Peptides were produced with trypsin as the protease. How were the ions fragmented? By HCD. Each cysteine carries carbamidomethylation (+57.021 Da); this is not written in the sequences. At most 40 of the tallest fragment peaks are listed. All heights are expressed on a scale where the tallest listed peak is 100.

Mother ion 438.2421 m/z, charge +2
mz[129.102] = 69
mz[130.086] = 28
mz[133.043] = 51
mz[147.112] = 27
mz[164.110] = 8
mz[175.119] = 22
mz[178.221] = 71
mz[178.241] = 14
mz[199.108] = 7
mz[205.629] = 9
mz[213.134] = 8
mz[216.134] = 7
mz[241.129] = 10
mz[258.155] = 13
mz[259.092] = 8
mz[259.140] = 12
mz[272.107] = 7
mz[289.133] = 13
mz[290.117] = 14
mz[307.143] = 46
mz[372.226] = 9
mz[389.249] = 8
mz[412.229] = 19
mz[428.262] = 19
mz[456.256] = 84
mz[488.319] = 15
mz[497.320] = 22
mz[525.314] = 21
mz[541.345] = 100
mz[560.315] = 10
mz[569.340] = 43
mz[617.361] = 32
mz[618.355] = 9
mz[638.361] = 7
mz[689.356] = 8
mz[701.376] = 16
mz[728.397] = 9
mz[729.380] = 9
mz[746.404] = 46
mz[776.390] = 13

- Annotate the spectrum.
  147.11 y1; 307.14 y2; 258.16 b2; 456.26 b4; 569.34 b5; 129.10 y1-H2O; 130.09 y1-NH3; 289.13 y2-H2O; 290.12 y2-NH3; 241.13 b2-NH3; 428.26 a4; 541.35 a5; 133.04 Imm-C(cam)

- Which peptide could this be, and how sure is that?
  RTPTICK
Assignment confidence: strong

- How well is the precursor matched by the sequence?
  Referenced to the computed m/z of 438.2420, the error is +0.2 ppm.

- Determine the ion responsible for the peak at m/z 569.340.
  m/z 569.340: b5, the first 5 residues (RTPTI), charge 1+.

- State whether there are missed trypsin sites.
  1 left uncut: after R1.